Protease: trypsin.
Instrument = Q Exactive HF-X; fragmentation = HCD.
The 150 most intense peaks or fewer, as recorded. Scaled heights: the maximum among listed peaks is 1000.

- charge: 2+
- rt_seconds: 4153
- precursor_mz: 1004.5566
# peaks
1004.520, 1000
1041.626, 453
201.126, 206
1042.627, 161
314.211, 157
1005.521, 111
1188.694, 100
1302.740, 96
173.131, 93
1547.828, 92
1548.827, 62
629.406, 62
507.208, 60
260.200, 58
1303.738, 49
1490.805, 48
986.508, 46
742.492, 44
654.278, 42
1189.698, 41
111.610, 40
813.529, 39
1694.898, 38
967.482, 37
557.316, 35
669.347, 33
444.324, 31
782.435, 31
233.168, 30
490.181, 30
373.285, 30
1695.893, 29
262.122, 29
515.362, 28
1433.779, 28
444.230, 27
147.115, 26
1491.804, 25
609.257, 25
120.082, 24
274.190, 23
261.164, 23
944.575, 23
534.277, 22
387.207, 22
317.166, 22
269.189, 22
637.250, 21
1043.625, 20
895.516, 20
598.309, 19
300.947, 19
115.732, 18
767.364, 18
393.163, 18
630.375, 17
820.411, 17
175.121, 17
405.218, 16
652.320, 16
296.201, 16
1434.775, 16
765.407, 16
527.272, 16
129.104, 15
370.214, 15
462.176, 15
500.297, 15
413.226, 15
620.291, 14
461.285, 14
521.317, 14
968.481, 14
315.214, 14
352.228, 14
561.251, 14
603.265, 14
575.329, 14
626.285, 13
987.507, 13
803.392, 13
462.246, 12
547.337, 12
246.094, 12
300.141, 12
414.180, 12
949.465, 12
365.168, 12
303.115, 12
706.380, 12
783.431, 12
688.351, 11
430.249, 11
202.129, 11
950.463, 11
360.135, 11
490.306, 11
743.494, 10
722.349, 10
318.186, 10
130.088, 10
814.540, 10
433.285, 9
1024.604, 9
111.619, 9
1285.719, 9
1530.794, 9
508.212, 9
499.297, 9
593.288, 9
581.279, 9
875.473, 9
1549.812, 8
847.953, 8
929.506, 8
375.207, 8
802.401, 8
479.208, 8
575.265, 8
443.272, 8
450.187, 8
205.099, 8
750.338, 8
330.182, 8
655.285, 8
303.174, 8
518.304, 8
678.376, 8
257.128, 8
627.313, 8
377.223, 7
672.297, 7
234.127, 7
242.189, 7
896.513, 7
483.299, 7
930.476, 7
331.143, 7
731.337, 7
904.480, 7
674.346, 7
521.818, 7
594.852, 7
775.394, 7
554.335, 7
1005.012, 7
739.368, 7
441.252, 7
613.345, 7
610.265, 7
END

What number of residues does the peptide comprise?
The peptide is 19 residues long.

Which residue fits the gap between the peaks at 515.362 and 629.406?
Spacing 114.044 -> asparagine (N), residue mass 114.043.

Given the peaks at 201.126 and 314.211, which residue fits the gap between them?
A gap of 113.085 fits leucine or isoleucine (L/I), residue mass 113.084.

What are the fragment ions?
imm F 120.082, y1-H2O+ 129.104, y1-NH3+ 130.088, y1+ 147.115, a2+ 173.131, b2+ 201.126, b2+ isotope 202.129, int FG 205.099, int IF-CO 233.168, int NF-CO 234.127, y2-H2O+ 242.189, int MN 246.094, int NAA 257.128, y2+ 260.200, int IF 261.164, int NF 262.122, b3-H2O+ 296.201, int PMA 300.141, int GMN 303.115, b3+ 314.211, b3+ isotope 315.214, int IFG 318.186, int ALNA 370.214, y3+ 373.285, int IFGG 375.207, int MNF 393.163, int PMAL 413.226, a4+ 433.285, b4-H2O+ 443.272, y4+ 444.324, int GMNF 450.187, b4+ 461.285, a5+ 490.306, b5-H2O+ 500.297, y5+ 515.362, b5+ 518.304, y10++ 521.317, y10++ isotope 521.818, int PMALN 527.272, b6-H2O+ 557.316, b6+ 575.329, y11++ 594.852, int PMALNA 598.309, y6+ 629.406, b7-H2O+ 688.351, y7+ 742.492, y7+ isotope 743.494, b8-H2O+ 802.401, b8-NH3+ 803.392, y8+ 813.529, b8+ 820.411, y16++ 847.953, y9+ 944.575, b9-H2O+ 949.465, b9-H2O+ isotope 950.463, b9+ 967.482, b9+ isotope 968.481, y10-NH3+ 1024.604, y10+ 1041.626, y10+ isotope 1042.627, y10+ 2nd isotope 1043.625, y11+ 1188.694, y11+ isotope 1189.698, y12-NH3+ 1285.719, y12+ 1302.740, y12+ isotope 1303.738, y13+ 1433.779, y13+ isotope 1434.775, y14+ 1490.805, y14+ isotope 1491.804, y15-NH3+ 1530.794, y15+ 1547.828, y15+ isotope 1548.827, y16+ 1694.898, y16+ isotope 1695.893

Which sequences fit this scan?
SIIFGGMNFPMALNAAILK (near certain, 99%)

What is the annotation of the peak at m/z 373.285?
m/z 373.285 is labelled y3+, which refers to the last 3 residues (ILK), charge 1+.

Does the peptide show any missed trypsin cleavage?
No missed sites.

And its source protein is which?
PTS fructose transporter subunit IIA (KIJ12_07580, A0A9Q3SZ22, Leuconostoc gasicomitatum), residues 90 to 108 (other genes whose proteins hold it: 1).